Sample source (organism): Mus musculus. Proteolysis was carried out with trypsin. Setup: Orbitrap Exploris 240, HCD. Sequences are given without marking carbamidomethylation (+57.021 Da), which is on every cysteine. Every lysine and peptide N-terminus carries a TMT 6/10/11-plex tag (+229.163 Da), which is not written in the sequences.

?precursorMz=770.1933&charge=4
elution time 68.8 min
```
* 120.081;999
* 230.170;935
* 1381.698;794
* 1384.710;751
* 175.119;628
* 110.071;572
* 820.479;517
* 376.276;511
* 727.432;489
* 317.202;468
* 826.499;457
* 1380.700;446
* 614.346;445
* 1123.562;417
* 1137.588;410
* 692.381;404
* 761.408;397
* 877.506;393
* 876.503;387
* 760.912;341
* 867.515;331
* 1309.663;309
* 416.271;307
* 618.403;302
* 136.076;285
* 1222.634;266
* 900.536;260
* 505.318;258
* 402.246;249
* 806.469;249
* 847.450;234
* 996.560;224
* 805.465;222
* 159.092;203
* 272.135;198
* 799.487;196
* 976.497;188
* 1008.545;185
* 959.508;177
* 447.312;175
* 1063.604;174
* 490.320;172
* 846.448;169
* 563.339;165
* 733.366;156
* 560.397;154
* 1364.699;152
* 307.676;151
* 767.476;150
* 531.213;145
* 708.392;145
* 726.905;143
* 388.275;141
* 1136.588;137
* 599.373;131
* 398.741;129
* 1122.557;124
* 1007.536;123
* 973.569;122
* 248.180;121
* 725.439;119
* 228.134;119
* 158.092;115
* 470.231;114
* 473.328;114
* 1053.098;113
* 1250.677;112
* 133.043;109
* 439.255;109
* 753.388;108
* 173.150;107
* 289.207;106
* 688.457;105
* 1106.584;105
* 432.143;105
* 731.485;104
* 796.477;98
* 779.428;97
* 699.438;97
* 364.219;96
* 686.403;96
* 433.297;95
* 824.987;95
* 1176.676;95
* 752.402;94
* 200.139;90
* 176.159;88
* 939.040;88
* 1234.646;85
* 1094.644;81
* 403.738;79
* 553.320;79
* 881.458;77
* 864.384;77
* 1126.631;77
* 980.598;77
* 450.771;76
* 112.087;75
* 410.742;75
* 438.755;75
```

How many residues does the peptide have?
Peptide length = 24 residues.

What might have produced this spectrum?
AQQGIVFLDEVDKIGSVPGIHQLR (99%)

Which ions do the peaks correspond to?
110.071 -> imm. H; 112.087 -> imm. R-NH3; 120.081 -> imm. F; 158.092 -> y1-NH3; 175.119 -> y1; 230.170 -> intact tag; 410.742 -> y7(2+); 553.320 -> y4; 614.346 -> b4; 699.438 -> a5; 727.432 -> b5; 767.476 -> y12(2+); 820.479 -> y7; 824.987 -> y13(2+); 826.499 -> b6; 939.040 -> y15(2+); 973.569 -> b7; 996.560 -> y16(2+); 1053.098 -> y17(2+); 1063.604 -> y10; 1126.631 -> y18(2+); 1176.676 -> y11
Likely also present: SVFEIAMELNR/2 at m/z 769.42, with 402.246 -> y3; 416.271 -> b2; 563.339 -> b3; 692.381 -> b4; 733.366 -> y6; 805.465 -> b5; 846.448 -> y7; 876.503 -> b6; 1007.536 -> b7; 1122.557 -> y9; 1136.588 -> b8